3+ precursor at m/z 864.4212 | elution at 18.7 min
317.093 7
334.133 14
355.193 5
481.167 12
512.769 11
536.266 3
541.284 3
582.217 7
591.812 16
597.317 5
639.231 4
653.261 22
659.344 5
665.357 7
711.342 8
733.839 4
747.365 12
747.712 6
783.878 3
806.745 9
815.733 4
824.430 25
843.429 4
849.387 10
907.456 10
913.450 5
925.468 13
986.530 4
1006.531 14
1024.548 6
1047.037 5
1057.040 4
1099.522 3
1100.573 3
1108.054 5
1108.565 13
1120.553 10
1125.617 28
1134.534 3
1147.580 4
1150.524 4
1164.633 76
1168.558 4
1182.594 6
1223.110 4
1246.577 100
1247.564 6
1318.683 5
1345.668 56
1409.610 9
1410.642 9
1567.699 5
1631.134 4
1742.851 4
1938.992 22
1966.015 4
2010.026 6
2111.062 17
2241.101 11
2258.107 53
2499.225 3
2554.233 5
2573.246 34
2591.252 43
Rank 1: [+26.0157]-TQVNQNITVTGYPGDKPVATM[+15.9949]WE
Est. probability: 0.55
Other candidates: none
Observed mass: 2590.242 Da
What each peak is:
317.093 7 unassigned
334.133 14 unassigned
355.193 5 b3
481.167 12 y3
512.769 11 unassigned
536.266 3 unassigned
541.284 3 unassigned
582.217 7 y4
591.812 16 unassigned
597.317 5 unassigned
639.231 4 unassigned
653.261 22 y5
659.344 5 unassigned
665.357 7 unassigned
711.342 8 b6
733.839 4 y13(2+)
747.365 12 unassigned
747.712 6 unassigned
783.878 3 unassigned
806.745 9 unassigned
815.733 4 unassigned
824.430 25 b7
843.429 4 unassigned
849.387 10 y7
907.456 10 b8-H2O
913.450 5 unassigned
925.468 13 b8
986.530 4 unassigned
1006.531 14 b9-H2O
1024.548 6 b9
1047.037 5 b20-H2O(2+)
1057.040 4 unassigned
1099.522 3 unassigned
1100.573 3 unassigned
1108.054 5 unassigned
1108.565 13 b10-NH3
1120.553 10 b21-H2O(2+)
1125.617 28 unassigned
1134.534 3 unassigned
1147.580 4 unassigned
1150.524 4 unassigned
1164.633 76 unassigned
1168.558 4 y21(2+)
1182.594 6 b11
1223.110 4 unassigned
1246.577 100 y11
1247.564 6 unassigned
1318.683 5 unassigned
1345.668 56 b12
1409.610 9 unassigned
1410.642 9 unassigned
1567.699 5 y14
1631.134 4 unassigned
1742.851 4 b16
1938.992 22 b18
1966.015 4 unassigned
2010.026 6 b19
2111.062 17 b20
2241.101 11 b21-NH3
2258.107 53 b21
2499.225 3 unassigned
2554.233 5 unassigned
2573.246 34 unassigned
2591.252 43 unassigned

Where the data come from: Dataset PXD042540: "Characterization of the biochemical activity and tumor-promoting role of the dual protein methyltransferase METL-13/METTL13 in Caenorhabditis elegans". Taxon: Caenorhabditis elegans. The digesting enzyme was Glu-C.